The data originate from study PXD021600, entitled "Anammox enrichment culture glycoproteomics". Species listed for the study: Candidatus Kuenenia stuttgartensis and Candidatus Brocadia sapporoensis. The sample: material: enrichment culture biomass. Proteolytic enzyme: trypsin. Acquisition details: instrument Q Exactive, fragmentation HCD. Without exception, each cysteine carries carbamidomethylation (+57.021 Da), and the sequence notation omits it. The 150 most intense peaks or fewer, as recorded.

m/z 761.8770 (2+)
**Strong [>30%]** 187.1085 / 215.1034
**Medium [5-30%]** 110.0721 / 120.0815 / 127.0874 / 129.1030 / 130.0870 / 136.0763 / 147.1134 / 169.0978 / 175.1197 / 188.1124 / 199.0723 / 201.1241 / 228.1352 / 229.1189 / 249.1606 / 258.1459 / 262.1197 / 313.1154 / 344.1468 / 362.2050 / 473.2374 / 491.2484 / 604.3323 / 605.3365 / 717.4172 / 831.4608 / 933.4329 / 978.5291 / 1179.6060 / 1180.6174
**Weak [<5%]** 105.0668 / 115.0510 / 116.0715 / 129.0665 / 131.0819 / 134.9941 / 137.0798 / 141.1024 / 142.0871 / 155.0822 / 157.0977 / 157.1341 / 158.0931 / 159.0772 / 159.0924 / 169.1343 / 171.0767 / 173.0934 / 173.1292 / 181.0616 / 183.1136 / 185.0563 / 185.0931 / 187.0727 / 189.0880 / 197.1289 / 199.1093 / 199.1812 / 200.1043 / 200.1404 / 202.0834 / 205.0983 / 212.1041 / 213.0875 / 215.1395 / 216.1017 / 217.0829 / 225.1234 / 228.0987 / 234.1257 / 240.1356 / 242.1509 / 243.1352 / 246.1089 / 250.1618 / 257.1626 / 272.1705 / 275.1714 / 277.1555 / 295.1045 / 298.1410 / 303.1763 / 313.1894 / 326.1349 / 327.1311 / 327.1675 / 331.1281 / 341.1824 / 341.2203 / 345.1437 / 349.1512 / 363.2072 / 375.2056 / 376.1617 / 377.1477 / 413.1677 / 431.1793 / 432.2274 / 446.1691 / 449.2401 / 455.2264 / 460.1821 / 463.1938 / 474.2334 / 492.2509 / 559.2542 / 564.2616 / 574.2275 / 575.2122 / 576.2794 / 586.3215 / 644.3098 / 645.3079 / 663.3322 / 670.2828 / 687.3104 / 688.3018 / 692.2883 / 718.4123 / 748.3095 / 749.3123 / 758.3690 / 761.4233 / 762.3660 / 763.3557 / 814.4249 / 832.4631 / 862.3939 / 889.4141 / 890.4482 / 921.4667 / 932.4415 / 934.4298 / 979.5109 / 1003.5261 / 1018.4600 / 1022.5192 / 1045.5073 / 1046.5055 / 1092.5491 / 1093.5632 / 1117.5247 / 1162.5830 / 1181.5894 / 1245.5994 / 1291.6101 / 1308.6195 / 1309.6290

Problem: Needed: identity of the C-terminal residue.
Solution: Lysine (K)

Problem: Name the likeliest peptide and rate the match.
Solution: DVESNFNIIESQK (prob. 99%)

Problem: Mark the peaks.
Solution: 147.1134: y1 +K | 275.1714: y2 +Q | 362.2050: y3 +S | 491.2484: y4 +E | 604.3323: y5 +I | 717.4172: y6 +I | 831.4608: y7 +N | 978.5291: y8 +F | 1179.6060: y10 +SN | 215.1034: b2 +DV | 344.1468: b3 +E | 431.1793: b4 +S | 692.2883: b6 +NF | 129.1030: y1-H2O | 130.0870: y1-NH3 | 257.1626: y2-H2O | 258.1459: y2-NH3 | 473.2374: y4-H2O | 586.3215: y5-H2O | 1162.5830: y10-NH3 | 1291.6101: y11-NH3 | 326.1349: b3-H2O | 413.1677: b4-H2O | 187.1085: a2 | 189.0880: internal ES-CO | 199.0723: internal ES-H2O | 200.1404: internal NI-CO | 201.1241: internal VE-CO | 202.0834: internal SN | 215.1395: internal IE-CO | 217.0829: internal ES | 225.1234: internal IE-H2O | 228.1352: internal NI | 229.1189: internal VE | 234.1257: internal NF-CO | 243.1352: internal IE | 262.1197: internal NF | 313.1154: internal ESN-H2O | 327.1311: internal ESQ-H2O | 331.1281: internal ESN | 341.2203: internal NII | 345.1437: internal ESQ | 349.1512: internal SNF | 375.2056: internal FNI | 376.1617: internal NFN | 463.1938: internal SNFN | 120.0815: immonium F | 188.1124: a2 isotope | 363.2072: y3 isotope | 492.2509: y4 isotope | 605.3365: y5 isotope | 832.4631: y7 isotope | 1180.6174: y10 isotope